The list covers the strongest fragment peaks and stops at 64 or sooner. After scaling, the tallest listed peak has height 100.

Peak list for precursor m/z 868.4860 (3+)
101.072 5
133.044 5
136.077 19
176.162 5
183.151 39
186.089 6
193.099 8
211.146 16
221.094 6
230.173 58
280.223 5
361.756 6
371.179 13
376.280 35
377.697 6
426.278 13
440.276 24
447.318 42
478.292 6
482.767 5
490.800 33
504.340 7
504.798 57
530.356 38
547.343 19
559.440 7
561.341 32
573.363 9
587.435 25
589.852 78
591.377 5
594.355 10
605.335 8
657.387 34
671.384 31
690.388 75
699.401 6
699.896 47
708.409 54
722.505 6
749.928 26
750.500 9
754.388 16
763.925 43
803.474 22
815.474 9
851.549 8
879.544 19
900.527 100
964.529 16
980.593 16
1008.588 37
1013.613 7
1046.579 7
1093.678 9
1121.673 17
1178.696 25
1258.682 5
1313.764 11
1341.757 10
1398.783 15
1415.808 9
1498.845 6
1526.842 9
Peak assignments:
900.53: y6-CH4SO
589.85: b6^2
690.39: y4-CH4SO
230.17: cleaved tag
504.80: b4^2
699.90: b8^2
763.93: b9^2
447.32: y2
183.15: internal LP-CO
530.36: y3-CH4SO
1008.59: b4
376.28: y1
561.34: b5^2
671.38: b7^2
1178.70: b6
587.44: b1
440.28: b3^2
803.47: y5-CH4SO
879.54: b3
136.08: Imm-Y
1121.67: b5
754.39: y4
980.59: a4
964.53: y6
211.15: internal LP
1398.78: b8
371.18: internal PIC(+57.02)
1313.76: a7
594.36: y3
1341.76: b7
1526.84: b9
1093.68: a5
750.50: b2
851.55: a3
193.10: internal GY-CO
1013.61: y7-CH4SO
559.44: a1
186.09: internal GQ
221.09: internal GY
1498.85: a9
722.51: a2
377.70: y4^2
101.07: Imm-Q
133.04: Imm-C(cam)
482.77: y6^2
Sequence: (+229.16)-K(+229.16)YEELGYGQLPIC(+57.02)M(+15.99)AK(+229.16)
Assignment confidence: 0.99
Modified residues: a TMT 6/10/11-plex tag on the N-terminus, a TMT 6/10/11-plex tag on K1, carbamidomethylation on C13, oxidation on M14 and a TMT 6/10/11-plex tag on K16
Molecular formula: C109[13C]12H194N23[15N]3O32S2
Calculated monoisotopic mass: 2602.4108 Da
Precursor error: +9.8 ppm
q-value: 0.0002
Order not shown by the fragments: P11-I12

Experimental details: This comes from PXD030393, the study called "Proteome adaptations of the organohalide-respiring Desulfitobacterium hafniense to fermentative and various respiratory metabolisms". Species: Desulfitobacterium hafniense DCB-2. The proteins were cleaved with trypsin. Fragmentation by HCD; spectra measured on Orbitrap Fusion Lumos.